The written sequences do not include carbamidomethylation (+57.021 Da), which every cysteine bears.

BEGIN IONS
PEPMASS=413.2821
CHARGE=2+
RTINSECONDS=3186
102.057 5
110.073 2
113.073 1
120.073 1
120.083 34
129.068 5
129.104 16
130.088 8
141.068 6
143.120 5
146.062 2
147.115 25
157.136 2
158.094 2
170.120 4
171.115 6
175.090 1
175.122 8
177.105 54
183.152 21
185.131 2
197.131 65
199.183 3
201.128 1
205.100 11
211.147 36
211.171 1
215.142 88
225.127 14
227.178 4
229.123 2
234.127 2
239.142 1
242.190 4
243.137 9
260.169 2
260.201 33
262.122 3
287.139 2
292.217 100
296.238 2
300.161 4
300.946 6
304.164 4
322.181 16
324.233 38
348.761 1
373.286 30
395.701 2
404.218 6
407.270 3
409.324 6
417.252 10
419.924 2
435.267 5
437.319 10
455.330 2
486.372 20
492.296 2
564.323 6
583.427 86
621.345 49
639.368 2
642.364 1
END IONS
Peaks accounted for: [(292.22, "y5++"), (215.14, "a2+"), (583.43, "y5+"), (324.23, "internal LPL"), (211.15, "internal LP"), (260.20, "y2+"), (373.29, "y3+"), (147.12, "y1+"), (183.15, "internal LP-CO"), (486.37, "y4+"), (129.10, "y1-H2O+"), (322.18, "b3-H2O+"), (225.13, "b2-H2O+"), (437.32, "internal LPLI"), (243.14, "b2+"), (130.09, "y1-NH3+"), (102.06, "a1+"), (435.27, "b4-H2O+"), (227.18, "internal LI"), (242.19, "y2-H2O+"), (199.18, "internal LI-CO"), (348.76, "y6++")]
Sequence: ELPLILK
P(correct): 0.99
Mods: none
Mass error: +15.1 ppm
Backbone bonds with an ion: 6 of 6
Source protein: Probable butyrate kinase (buk, A0A2X0QIZ3)
Organism: Brochothrix thermosphacta
Observed mass: 824.550 Da
Probable second peptide in the scan: GFGFIER (2+), giving y1+ 175.12, b2+ 205.10, b3+ 262.12, y2+ 304.16, y3+ 417.25, y4+ 564.32, y5+ 621.35

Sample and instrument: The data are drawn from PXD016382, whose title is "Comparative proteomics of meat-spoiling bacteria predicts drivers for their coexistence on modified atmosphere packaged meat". Recorded for this sample: material: bacterial cells; medium: meat simulation medium; time: exponential growth phase. Protease used: trypsin. Instrument: Q Exactive HF-X, HCD.